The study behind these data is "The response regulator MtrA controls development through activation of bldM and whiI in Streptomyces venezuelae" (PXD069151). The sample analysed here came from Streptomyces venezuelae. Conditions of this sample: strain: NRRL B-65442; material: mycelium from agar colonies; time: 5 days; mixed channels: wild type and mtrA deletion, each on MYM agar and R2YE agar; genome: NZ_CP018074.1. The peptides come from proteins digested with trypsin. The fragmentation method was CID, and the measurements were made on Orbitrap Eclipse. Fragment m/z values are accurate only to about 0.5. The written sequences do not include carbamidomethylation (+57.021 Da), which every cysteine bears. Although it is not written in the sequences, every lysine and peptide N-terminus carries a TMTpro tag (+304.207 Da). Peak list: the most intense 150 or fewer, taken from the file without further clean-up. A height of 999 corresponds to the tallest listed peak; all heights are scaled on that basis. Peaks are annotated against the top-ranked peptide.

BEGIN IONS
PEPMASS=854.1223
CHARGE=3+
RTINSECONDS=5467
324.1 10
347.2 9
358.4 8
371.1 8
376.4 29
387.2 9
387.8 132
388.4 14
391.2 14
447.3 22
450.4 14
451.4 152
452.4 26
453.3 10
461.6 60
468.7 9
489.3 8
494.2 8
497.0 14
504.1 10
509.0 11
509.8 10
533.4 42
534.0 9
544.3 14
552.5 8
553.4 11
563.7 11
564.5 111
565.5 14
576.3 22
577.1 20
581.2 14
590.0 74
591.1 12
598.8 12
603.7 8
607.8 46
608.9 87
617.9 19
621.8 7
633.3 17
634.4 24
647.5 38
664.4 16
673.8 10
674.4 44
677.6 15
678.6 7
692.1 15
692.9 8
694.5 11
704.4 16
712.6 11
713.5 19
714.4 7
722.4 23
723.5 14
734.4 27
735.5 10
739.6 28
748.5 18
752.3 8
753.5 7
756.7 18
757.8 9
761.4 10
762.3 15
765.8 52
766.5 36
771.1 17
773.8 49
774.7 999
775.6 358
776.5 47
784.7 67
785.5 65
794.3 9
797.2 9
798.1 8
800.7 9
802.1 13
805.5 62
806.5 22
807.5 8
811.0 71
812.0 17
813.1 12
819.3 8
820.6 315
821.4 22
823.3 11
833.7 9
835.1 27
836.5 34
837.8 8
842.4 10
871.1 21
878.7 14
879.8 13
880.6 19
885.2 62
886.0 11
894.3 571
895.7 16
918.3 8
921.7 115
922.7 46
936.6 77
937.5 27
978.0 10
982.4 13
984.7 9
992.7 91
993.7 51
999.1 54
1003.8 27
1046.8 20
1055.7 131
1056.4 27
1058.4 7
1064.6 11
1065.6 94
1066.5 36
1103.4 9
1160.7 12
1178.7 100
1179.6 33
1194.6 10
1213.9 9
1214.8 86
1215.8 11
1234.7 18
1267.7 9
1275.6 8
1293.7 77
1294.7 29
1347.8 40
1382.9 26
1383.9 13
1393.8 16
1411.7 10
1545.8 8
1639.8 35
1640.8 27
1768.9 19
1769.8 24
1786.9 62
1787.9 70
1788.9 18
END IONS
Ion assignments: 376.4: b1, 387.8: y4++, 447.3: b2, 451.4: y1, 452.4: y1 isotope, 564.5: y2, 565.5: y2 isotope, 576.3: b3, 590.0: b9++, 634.4: y8++, 647.5: b10++, 734.4: b5, 735.5: b5 isotope, 739.6: y10-H2O++, 774.7: y4, 775.6: y4 isotope, 805.5: b6, 806.5: b6 isotope, 820.6: b13++, 894.3: b14++, 921.7: y5, 922.7: y5 isotope, 936.6: b7, 937.5: b7 isotope, 992.7: y6, 993.7: y6 isotope, 999.1: b16++, 1046.8: b17-H2O++, 1055.7: b17++, 1065.6: b8, 1066.5: b8 isotope, 1178.7: b9, 1179.6: b9 isotope, 1293.7: b10, 1294.7: b10 isotope, 1382.9: y9, 1383.9: y9 isotope, 1639.8: b13, 1640.8: b13 isotope, 1786.9: b14, 1787.9: b14 isotope
Peptide call: AAEGTAMELDDCAFPLLK, 0.90
Mass error: +9.4 ppm | Matched intensity: 67% | Cleavages seen: 14 of 17 | Organism: Streptomyces venezuelae | Measured neutral mass: 2559.345 Da